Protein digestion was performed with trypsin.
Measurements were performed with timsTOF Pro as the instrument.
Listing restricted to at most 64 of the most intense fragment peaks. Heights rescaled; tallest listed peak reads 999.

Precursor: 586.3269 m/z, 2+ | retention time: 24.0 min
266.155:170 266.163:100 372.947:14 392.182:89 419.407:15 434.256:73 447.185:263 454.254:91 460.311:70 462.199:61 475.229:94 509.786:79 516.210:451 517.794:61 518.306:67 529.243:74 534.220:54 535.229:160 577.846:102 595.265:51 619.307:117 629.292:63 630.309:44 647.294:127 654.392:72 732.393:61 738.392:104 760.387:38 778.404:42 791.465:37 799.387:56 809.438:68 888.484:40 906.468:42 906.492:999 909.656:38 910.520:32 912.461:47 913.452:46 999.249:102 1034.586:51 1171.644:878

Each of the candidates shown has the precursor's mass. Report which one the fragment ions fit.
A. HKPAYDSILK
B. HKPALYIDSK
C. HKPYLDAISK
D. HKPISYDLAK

A: HKPAYDSILK.

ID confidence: confident
Annotated peaks: b_2 = 266.16, b_4 = 434.26, int(PAYD) = 447.19, y_4 = 460.31, y_9(2+) = 517.79, int(PAYDS) = 534.22, y_6 = 738.39, b_7 = 799.39, y_7 = 809.44, y_8-H2O = 888.48, y_8 = 906.49, b_8 = 912.46, y_9 = 1034.59, parent = 1171.64